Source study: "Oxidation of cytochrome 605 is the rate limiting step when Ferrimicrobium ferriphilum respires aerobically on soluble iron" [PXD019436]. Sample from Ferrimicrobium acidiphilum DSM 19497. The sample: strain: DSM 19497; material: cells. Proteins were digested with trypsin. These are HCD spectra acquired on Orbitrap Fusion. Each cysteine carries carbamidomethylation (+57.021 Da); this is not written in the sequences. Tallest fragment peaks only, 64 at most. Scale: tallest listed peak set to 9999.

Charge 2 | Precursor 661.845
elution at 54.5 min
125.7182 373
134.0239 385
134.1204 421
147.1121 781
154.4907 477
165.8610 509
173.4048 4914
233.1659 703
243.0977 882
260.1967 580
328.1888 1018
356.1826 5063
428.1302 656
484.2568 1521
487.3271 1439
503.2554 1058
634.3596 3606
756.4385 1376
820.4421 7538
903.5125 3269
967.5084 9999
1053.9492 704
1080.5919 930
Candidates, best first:
* (fo)-DVIFWM(ox)NLLK (prob. 90%)
PTMs: formylation on the N-terminus and oxidation on M6
Calculated monoisotopic mass: 1321.6740 Da
Share of listed intensity explained: 81%
Cleavages seen: 7 of 9
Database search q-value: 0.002
Explained peaks: 147.1121 y1, 243.0977 b2, 260.1967 y2, 328.1888 a3, 356.1826 b3, 484.2568 y7(2+), 487.3271 y4, 503.2554 b4, 634.3596 y5, 756.4385 y6-64, 820.4421 y6, 903.5125 y7-64, 967.5084 y7, 1080.5919 y8